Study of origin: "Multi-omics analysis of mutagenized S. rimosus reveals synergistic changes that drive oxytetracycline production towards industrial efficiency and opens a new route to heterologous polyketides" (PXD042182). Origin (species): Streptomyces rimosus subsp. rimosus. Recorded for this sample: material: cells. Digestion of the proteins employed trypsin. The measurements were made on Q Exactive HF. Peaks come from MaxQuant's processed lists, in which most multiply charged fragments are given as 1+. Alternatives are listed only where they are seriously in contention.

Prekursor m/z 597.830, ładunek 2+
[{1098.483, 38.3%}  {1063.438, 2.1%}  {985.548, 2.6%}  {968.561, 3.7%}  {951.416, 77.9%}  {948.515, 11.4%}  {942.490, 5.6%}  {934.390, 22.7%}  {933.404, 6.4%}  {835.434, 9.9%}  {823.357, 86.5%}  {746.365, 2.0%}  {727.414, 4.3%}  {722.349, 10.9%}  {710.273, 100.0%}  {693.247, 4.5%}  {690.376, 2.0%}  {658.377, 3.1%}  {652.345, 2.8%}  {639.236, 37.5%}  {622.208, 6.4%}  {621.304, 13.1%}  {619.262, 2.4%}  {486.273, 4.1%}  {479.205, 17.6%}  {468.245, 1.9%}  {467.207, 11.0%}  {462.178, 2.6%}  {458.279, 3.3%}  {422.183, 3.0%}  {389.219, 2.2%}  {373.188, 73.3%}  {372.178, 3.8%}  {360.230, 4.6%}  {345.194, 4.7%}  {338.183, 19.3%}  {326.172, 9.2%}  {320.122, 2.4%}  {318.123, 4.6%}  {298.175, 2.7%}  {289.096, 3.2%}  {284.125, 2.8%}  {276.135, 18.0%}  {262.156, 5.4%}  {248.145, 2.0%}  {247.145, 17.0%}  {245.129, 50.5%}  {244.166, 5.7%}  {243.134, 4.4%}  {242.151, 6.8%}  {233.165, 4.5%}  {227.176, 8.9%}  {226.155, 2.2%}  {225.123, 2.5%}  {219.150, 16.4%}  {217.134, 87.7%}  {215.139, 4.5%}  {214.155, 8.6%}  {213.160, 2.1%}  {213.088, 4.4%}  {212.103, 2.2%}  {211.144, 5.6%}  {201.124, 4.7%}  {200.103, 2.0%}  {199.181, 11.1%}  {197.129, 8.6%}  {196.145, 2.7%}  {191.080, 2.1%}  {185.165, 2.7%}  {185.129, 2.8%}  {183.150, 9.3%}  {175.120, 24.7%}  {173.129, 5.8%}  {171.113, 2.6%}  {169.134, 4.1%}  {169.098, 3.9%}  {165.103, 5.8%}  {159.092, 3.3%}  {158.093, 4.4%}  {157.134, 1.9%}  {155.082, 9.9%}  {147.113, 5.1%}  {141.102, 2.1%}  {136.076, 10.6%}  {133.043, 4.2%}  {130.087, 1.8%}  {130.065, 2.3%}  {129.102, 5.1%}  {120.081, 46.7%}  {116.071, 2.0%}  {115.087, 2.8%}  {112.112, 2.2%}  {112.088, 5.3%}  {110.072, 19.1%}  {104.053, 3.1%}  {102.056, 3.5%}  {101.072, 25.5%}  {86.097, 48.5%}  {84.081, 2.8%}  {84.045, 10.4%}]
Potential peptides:
- VFLLTPADYR (confidence 0.99)
Modifications: none; Formula: C57H87N13O15; Matched intensity: 20%; Backbone bonds with an ion: 6 of 9; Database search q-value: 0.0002; From protein: Cell division protein SepF (sepF3, A0ABY3ZEM4); Precursor neutral mass: 1193.645 Da; Stretches of unproven order: V1-F2, P6-D8
Annotated peaks:
- Imm-L/I, 86.097
- Imm-F, 120.081
- y1, 175.120
- y2, 338.183
- b2, 247.145
- a2, 219.150
- y5, 621.304
- y8, 948.515
- y6, 722.349
- Imm-Y, 136.076
- y7, 835.434
- Imm-R-NH3, 112.088
- b3, 360.230
- y1-NH3, 158.093